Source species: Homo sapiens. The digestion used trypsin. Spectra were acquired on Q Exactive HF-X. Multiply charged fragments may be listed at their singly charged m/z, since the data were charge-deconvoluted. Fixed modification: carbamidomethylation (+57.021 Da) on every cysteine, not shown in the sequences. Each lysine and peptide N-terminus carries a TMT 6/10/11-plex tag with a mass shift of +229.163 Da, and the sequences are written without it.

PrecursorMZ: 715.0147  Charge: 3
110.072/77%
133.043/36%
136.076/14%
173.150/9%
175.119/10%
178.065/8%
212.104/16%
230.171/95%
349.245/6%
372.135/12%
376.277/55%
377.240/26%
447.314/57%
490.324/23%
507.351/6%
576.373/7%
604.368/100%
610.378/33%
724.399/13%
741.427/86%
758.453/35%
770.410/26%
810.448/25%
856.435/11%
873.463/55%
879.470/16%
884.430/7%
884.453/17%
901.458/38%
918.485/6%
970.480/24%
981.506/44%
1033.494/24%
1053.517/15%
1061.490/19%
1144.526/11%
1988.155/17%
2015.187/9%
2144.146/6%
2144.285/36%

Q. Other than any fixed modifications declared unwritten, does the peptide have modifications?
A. The answer is no.

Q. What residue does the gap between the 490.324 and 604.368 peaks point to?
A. They sit 114.044 apart, and that matches asparagine (N) (residue mass 114.043).

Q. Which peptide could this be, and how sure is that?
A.
1) FINHCCTPNCYAK, very strong

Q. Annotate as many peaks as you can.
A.
| m/z | ion |
|---|---|
| 376.277 | y1 |
| 447.314 | y2 |
| 610.378 | y3 |
| 770.410 | y4 |
| 884.453 | y5 |
| 981.506 | y6 |
| 377.240 | b1 |
| 490.324 | b2 |
| 604.368 | b3 |
| 741.427 | b4 |
| 901.458 | b5 |
| 1061.490 | b6 |
| 724.399 | b4-NH3 |
| 884.430 | b5-NH3 |
| 1144.526 | b7-H2O |
| 349.245 | a1 |
| 576.373 | a3 |
| 873.463 | a5 |
| 1033.494 | a6 |
| 212.104 | int(PN) |
| 372.135 | int(PNC) |
| 110.072 | imm. H |
| 133.043 | imm. C(cam) |
| 136.076 | imm. Y |
| 230.171 | intact tag |

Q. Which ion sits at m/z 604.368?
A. At m/z 604.368: b3, corresponding to the first 3 residues (FIN), charge 1+.